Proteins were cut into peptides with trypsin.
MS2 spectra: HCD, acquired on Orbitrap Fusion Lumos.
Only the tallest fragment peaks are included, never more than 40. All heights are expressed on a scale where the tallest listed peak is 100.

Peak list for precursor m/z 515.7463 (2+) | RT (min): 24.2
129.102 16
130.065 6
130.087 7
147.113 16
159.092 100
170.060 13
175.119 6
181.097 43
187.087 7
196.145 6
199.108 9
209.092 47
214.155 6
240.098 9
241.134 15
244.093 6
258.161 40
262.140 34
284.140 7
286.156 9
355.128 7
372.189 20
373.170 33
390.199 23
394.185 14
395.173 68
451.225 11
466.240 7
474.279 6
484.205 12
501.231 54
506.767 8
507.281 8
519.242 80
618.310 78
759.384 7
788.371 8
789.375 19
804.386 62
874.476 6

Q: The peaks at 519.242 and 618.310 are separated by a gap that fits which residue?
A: The interval measures 99.068 and matches valine (V), residue mass 99.068.

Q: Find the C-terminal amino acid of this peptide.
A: K, that is, lysine.

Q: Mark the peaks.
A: [(129.102, "y1-18"), (130.087, "y1-17"), (147.113, "y1"), (159.092, "imm(W)"), (199.108, "a2"), (209.092, "b2-18"), (244.093, "QD internal"), (258.161, "WV-28 internal"), (262.140, "y2"), (284.140, "PW internal"), (286.156, "WV internal"), (372.189, "y3-18"), (373.170, "y3-17"), (390.199, "y3"), (394.185, "y6-17^2+"), (395.173, "b3-18"), (451.225, "y7^2+"), (501.231, "y4-18"), (519.242, "y4"), (618.310, "y5"), (804.386, "y6")]

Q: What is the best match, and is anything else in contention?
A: EPWVEQDK (prob. 99%)

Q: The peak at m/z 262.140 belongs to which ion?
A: mz=262.140; ion=y2; description=the last 2 residues (DK), charge 1+

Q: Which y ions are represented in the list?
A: y1, y2, y3, y4, y5, y6 and y7.